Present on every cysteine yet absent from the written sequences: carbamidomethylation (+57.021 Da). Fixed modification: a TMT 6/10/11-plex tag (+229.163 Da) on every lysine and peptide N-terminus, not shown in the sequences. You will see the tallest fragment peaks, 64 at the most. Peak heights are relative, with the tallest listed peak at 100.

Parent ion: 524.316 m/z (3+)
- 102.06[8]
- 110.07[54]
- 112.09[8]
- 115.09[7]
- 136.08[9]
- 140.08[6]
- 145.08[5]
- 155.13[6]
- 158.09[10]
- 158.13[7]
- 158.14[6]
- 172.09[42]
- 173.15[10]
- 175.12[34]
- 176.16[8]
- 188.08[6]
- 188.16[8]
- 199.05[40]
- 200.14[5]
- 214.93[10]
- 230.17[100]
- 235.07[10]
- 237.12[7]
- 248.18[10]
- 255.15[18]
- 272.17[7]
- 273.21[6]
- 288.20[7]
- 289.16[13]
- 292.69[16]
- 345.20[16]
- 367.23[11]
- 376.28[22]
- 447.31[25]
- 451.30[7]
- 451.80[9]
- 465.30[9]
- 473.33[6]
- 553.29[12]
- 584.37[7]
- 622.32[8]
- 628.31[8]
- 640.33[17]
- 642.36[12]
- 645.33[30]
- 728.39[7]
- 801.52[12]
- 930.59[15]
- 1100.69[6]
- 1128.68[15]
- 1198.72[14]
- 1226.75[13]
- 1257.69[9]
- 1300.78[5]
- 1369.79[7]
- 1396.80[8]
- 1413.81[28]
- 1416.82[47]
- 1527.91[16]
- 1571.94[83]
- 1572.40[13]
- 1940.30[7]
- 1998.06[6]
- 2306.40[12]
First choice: DVKQPTATPR - high
Chemical formula: C63[13C]8H121N17[15N]2O20
Backbone bonds with an ion: 6 of 9
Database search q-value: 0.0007
Neutral mass: 1569.926 Da
Residues whose order the peaks leave open: V2-K3, P5-A7
Annotated peaks: immonium R-NH3 = 112.09, y1-NH3+ = 158.09, y1+ = 175.12, cleaved tag = 230.17, y2-NH3+ = 255.15, y2+ = 272.17, b1+ = 345.20, b4++ = 465.30, y6+ = 642.36, b3+ = 801.52, b7+ = 1198.72, y9+ = 1226.75

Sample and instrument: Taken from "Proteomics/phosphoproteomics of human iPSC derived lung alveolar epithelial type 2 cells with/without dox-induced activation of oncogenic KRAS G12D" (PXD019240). Sample source (organism): Homo sapiens. The proteins underwent trypsin digestion. Mass spectrometer used: Q Exactive HF-X. Fragment peaks have been charge-reduced to 1+ wherever their charge could be determined.